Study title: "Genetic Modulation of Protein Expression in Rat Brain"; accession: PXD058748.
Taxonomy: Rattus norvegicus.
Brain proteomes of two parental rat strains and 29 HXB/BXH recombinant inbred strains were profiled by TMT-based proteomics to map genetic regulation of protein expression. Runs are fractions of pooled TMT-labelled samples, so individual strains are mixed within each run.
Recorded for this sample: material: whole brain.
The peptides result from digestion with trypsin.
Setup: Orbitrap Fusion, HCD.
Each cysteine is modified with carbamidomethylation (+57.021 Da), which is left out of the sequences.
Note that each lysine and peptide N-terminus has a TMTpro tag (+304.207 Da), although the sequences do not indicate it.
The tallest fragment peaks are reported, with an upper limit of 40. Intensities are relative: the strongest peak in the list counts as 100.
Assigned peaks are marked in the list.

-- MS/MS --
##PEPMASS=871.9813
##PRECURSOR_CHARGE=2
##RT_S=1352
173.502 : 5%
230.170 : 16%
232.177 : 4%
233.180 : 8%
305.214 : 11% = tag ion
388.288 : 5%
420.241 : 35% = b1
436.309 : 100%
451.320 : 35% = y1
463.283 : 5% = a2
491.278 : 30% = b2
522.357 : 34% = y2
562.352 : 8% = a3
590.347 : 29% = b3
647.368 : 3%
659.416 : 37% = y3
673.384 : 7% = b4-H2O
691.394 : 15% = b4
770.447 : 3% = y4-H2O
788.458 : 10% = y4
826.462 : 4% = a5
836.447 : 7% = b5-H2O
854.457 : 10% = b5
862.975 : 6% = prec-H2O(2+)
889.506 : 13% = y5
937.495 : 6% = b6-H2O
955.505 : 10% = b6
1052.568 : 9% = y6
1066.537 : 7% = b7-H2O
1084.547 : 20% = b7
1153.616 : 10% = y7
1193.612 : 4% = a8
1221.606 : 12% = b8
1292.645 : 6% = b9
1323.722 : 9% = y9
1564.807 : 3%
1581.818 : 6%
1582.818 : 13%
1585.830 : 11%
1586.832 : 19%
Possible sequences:
1) DAVTYTEHAK: 99%
Modifications: only the fixed ones; Calculated monoisotopic mass: 1741.9496 Da; Backbone bonds with an ion: 9 of 9; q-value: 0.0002; Taxon: Rattus norvegicus; Precursor neutral mass: 1741.948 Da; Residues whose order the peaks leave open: none